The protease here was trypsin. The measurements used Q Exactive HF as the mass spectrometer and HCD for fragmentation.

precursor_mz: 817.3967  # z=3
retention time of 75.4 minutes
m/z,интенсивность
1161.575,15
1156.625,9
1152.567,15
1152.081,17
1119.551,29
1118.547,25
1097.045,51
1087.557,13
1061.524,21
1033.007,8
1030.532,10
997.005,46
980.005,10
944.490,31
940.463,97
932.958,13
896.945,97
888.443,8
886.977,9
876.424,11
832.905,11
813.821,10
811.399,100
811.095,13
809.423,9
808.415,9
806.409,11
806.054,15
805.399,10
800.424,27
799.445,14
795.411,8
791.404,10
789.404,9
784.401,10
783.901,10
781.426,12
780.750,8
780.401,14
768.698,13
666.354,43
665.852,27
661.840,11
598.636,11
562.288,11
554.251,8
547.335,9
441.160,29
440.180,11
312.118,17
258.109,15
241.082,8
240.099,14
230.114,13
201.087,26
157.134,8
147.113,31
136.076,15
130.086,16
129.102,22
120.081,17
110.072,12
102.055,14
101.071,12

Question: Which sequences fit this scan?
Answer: QEAELSPEMISSGSWRDRPFK
ID confidence: 99%

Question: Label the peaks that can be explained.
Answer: 101.07 a1; 102.06 imm. E; 120.08 imm. F; 129.10 y1-H2O; 130.09 y1-NH3; 147.11 y1; 201.09 int(EA); 230.11 a2; 240.10 b2-H2O; 241.08 b2-NH3; 258.11 b2; 312.12 b3-NH3; 440.18 b4-H2O; 441.16 b4-NH3; 547.34 y4; 554.25 b5-NH3; 661.84 y11++; 783.90 y13++; 784.40 y13++ iso1; 811.40 precursor-H2O+++; 896.95 y15++; 940.46 y16++; 997.01 y17++; 1061.52 y18++; 1097.05 y19++; 1152.57 y20-H2O++; 1161.58 y20++

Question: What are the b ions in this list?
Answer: b2.